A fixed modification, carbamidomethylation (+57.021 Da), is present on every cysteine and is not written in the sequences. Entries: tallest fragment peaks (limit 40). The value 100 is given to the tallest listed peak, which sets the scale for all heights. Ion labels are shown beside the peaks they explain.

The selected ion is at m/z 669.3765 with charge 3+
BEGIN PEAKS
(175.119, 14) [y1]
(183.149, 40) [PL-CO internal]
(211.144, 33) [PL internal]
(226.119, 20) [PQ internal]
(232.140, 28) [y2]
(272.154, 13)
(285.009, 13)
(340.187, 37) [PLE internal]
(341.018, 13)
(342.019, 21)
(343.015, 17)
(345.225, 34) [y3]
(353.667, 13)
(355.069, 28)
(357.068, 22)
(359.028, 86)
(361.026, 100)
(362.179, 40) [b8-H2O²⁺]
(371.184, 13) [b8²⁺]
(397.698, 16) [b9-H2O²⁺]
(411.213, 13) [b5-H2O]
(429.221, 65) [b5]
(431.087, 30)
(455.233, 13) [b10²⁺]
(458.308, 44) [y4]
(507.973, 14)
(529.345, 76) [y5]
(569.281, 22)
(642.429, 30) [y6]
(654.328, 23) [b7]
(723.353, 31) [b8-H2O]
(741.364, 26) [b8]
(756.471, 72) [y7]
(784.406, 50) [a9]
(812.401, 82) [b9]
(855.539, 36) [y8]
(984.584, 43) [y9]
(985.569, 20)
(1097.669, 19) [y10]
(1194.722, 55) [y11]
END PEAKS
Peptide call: RAGSGPQSAPLEVNLAILGR
Estimated probability: 99%
Next best: nothing close
Chemical formula: C86H148N28O27 | Calculated mass: 2005.1069 Da | Mass error: +0.4 ppm | Share of listed intensity explained: 70% | Bond coverage: 14 of 19 | From protein: Ras-like protein family member 12 (RASL12, Q9NYN1) | Residues: 9-28 | Organism: Homo sapiens | Residues whose order the peaks leave open: R1-G5, P6-Q7

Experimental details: The origin of the sample is Homo sapiens. Peptides were fragmented with HCD.